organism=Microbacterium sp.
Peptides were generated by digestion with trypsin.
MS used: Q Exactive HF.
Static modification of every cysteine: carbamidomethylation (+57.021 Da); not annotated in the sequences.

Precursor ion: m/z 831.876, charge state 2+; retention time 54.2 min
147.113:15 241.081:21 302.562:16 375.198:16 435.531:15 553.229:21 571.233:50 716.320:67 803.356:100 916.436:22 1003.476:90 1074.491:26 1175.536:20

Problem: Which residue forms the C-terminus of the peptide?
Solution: Residue: arginine (R).

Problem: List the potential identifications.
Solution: (ac)-SEQTTASLSPEDEAR (confidence 99%)

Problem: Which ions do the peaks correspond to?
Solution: y7 = 803.356; y9 = 1003.476; y6 = 716.320; b5-H2O = 571.233; y10 = 1074.491; y8 = 916.436; b2-H2O = 241.081; y11 = 1175.536; y3 = 375.198

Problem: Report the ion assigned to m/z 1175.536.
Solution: m/z 1175.536 represents y11, namely the last 11 residues (TASLSPEDEAR), charge 1+.